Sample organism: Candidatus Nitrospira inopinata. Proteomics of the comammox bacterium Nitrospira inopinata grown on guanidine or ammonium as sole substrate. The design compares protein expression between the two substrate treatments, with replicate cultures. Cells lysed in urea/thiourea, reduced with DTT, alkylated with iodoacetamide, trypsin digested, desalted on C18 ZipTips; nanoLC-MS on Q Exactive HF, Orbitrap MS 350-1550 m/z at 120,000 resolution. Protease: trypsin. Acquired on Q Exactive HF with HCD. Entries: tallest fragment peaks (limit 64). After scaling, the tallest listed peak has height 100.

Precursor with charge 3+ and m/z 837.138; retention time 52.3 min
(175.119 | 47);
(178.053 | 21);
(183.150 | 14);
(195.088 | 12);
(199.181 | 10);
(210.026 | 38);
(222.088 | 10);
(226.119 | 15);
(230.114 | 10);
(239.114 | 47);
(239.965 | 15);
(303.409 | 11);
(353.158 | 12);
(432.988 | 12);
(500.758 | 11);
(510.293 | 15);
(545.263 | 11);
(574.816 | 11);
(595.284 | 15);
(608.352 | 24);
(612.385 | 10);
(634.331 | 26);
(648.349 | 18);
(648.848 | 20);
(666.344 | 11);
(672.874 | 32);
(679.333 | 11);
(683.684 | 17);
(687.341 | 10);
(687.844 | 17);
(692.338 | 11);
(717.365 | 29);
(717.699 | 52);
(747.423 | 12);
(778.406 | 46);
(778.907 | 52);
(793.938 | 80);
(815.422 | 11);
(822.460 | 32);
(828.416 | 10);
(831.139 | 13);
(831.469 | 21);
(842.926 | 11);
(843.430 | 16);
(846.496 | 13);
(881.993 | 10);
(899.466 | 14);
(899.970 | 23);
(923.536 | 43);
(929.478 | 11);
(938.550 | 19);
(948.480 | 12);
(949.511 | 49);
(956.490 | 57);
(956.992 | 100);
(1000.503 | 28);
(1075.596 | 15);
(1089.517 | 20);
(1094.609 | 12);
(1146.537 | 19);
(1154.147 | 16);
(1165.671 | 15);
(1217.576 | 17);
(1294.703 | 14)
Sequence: TAGLLRPVDLEEVNRVIPSQFR (confidence 90%)
PTMs: none | Calculated mass: 2508.3813 Da | Stretches of unproven order: T1-G3, L4-R6, P7-D9, L10-E11, V13-V16, P18-Q20
Ion assignments: 793.938 [y13^2] | 949.511 [y16^2] | 175.119 [y1] | 923.536 [b9] | 672.874 [y11^2] | 634.331 [y5] | 608.352 [y10^2] | 831.469 [parent-17^3] | 1165.671 [b11] | 510.293 [b10-17^2] | 1075.596 [y18-17^2] | 1294.703 [b12] | 831.139 [parent-18^3] | 1094.609 [b20^2] | 747.423 [y6] | 574.816 [b11-17^2] | 881.993 [b16^2] | 230.114 [b3] | 612.385 [b6]